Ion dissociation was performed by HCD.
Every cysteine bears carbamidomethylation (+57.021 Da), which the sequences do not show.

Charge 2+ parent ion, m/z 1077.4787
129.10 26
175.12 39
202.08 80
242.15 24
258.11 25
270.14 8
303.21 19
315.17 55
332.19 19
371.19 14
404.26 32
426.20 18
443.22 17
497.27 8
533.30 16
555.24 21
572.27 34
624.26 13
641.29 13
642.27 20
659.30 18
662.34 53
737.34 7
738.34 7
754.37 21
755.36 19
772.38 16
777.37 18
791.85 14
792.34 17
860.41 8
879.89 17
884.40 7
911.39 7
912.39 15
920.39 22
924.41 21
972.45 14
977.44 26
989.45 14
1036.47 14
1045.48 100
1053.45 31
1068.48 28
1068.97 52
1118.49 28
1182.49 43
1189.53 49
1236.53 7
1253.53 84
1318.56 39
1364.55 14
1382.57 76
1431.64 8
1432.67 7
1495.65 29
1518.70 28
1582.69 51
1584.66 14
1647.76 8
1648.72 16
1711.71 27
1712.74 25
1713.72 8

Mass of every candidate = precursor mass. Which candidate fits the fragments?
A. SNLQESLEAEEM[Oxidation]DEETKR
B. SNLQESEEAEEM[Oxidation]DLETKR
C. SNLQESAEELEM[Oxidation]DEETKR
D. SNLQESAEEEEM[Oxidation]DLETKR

Candidate A: SNLQESLEAEEM[Oxidation]DEETKR. Matches (b and y ions) = 23 for A, 14 for B, 18 for C and 14 for D.

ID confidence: near certain, 99%
Assignments: y1 at 175.12, b2 at 202.08, LQ internal at 242.15, QE internal at 258.11, y2 at 303.21, b3 at 315.17, LQE internal at 371.19, y3 at 404.26, b4-17 at 426.20, b4 at 443.22, y4 at 533.30, b5-17 at 555.24, b5 at 572.27, b6-18 at 641.29, b6-17 at 642.27, b6 at 659.30, y5 at 662.34, b7-18 at 754.37, b7-17 at 755.36, b7 at 772.38, y6 at 777.37, y13^2 at 791.85, y13^2 13C at 792.34, y7-64 at 860.41, b8-17 at 884.40, y15-18^2 at 911.39, y15^2 at 920.39, y7 at 924.41, b9 at 972.45, y8-64 at 989.45, prec-64^2 at 1045.48, y8 at 1053.45, prec-18^2 at 1068.48, prec-17^2 at 1068.97, y9-64 at 1118.49, y9 at 1182.49, y10-64 at 1189.53, y10 at 1253.53, y11-18 at 1364.55, y11 at 1382.57, y12 at 1495.65, y13 at 1582.69, y14 at 1711.71